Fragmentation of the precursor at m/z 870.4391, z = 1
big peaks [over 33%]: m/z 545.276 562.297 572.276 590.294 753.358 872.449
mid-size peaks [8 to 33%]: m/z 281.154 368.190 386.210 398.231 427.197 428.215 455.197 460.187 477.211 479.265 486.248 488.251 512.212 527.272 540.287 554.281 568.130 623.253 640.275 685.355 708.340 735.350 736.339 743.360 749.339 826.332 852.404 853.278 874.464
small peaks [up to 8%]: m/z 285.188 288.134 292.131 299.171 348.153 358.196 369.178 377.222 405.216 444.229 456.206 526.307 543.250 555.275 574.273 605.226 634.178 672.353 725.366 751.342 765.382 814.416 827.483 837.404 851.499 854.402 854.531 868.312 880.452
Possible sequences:
  GQISGFYV (secure, 99%)
Monoisotopic mass: 869.4283 Da | Intensity explained: 48% | Bonds covered: 6 of 7 | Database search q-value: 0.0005 | Protein match: Ferroptosis suppressor protein 1 (AIFM2, Q9BRQ8) | Location: 339-346 | Taxon: Homo sapiens | Observed mass: 869.432 Da | Order not shown by the fragments: G1-Q2
What each peak is: 281.15 = y2, 292.13 = SGF internal, 299.17 = b3, 368.19 = b4-H2O, 369.18 = b4-NH3, 386.21 = b4, 405.22 = ISGF internal, 428.22 = y3, 455.20 = SGFY internal, 456.21 = SGFY internal isotope, 562.30 = a6, 572.28 = y5, 590.29 = b6, 685.36 = y6, 725.37 = a7, 735.35 = b7-H2O, 736.34 = b7-NH3, 753.36 = b7, 852.40 = precursor-H2O

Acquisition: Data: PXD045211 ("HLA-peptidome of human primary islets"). Sample origin: Homo sapiens. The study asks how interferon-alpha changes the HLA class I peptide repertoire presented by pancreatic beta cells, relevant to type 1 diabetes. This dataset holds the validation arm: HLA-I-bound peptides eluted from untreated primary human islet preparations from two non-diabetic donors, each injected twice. Recorded for this sample: material: pancreatic islets; clinical group: non-diabetic donor; treatment: none (untreated); extract: HLA class I-bound peptides (W6/32 immunoprecipitation). Note that the peptides were measured with no protease digestion. Mass spectrometer used: timsTOF SCP.